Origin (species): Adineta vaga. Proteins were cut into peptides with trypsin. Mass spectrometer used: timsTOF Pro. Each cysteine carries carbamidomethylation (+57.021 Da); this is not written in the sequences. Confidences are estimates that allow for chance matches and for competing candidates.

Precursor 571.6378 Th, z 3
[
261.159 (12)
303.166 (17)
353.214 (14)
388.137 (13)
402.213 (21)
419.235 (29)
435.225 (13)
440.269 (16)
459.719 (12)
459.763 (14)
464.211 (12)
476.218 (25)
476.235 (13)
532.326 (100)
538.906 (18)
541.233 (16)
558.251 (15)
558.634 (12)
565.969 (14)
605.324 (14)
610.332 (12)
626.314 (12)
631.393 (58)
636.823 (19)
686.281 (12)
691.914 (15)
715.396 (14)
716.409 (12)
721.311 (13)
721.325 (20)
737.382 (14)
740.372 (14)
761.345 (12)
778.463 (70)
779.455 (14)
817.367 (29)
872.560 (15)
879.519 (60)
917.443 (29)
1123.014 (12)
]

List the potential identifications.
{"TGDNIGYLTFVLFPR": 0.99}

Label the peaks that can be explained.
- 261.159: LF internal
- 402.213: y(3)-NH3
- 419.235: y(3)
- 435.225: GYLT internal
- 532.326: y(4)
- 541.233: b(6)-NH3
- 558.251: b(6)
- 565.969: precursor-NH3^3
- 631.393: y(5)
- 721.311: b(7)
- 778.463: y(6)
- 817.367: b(8)-NH3
- 879.519: y(7)
- 917.443: b(9)-H2O

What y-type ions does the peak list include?
y3, y4, y5, y6 and y7.

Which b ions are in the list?
b6 and b7.

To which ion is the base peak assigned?
That's y(4) at m/z 532.326, in other words the last 4 residues (LFPR), charge 1+.